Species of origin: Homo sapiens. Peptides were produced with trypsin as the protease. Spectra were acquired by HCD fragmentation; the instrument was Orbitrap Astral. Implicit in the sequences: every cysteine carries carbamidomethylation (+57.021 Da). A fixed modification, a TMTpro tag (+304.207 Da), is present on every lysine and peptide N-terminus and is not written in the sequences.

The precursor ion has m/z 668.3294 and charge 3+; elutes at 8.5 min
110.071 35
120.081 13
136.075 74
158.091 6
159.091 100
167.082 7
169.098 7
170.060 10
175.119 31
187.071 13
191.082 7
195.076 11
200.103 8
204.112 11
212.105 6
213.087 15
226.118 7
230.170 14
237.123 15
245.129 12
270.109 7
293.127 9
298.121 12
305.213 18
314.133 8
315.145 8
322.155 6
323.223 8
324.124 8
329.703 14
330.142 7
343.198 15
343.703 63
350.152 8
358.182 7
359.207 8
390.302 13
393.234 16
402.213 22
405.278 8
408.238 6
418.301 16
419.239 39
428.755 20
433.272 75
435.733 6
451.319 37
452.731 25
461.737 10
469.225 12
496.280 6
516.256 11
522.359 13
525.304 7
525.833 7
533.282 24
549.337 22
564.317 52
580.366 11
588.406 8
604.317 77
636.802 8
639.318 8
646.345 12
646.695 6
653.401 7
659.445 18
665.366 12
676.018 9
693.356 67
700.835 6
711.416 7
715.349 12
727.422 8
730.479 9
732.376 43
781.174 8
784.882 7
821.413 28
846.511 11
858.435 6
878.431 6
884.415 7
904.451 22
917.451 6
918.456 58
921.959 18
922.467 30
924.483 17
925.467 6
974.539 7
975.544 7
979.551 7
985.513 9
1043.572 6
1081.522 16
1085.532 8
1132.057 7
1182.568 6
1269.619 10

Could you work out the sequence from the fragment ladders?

The neutral mass is 2001.966 Da for the 3+ precursor at m/z 668.3294.

y ions read from the C-terminal end; the starting point is water plus a proton (19.018):
y1 175.119: +156.101 = R
y3 419.239: +244.120 = a gap (could be F + P, or L/I + M, in either order)
y4 533.282: +114.043 = N
y5 604.317: +71.035 = A
y6 732.376: +128.059 = Q
y7 918.456: +186.080 = W
y8 1081.522: +163.066 = Y
y9 1182.568: +101.046 = T
Taking the last y ion from MH+ leaves 820.41 = a gap, not read here

From a start of one proton (1.007), the b ions read from the N-terminal end:
b1 433.272: +432.265 = Q with the terminal +304.21
b2 564.317: +131.045 = M
b3 693.356: +129.039 = E
b4 821.413: +128.057 = Q
b5 922.467: +101.054 = T
b6 1085.532: +163.065 = Y

What the steps support is QMEQTYWQAN<gap 244.120>R; they leave the rest open.

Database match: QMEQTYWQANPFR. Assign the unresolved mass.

The gap of 244.120 is PF, calculated 244.121.
Whole peptide: calculated 2001.969 Da, measured 2001.966.

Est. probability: 99%
What each peak is: 175.119 y1; 419.239 y3; 533.282 y4; 604.317 y5; 732.376 y6; 918.456 y7; 1081.522 y8; 1182.568 y9; 433.272 b1; 564.317 b2; 693.356 b3; 821.413 b4; 922.467 b5; 1085.532 b6; 158.091 y1-NH3; 402.213 y3-NH3; 516.256 y4-NH3; 715.349 y6-NH3; 358.182 y6-NH3^2; 904.451 b5-H2O; 405.278 a1; 665.366 a3; 200.103 QA internal; 212.105 NP internal; 245.129 PF internal; 315.145 WQ internal; 322.155 YW-CO internal; 350.152 YW internal; 120.081 F immonium; 136.075 Y immonium; 159.091 W immonium; 305.213 intact tag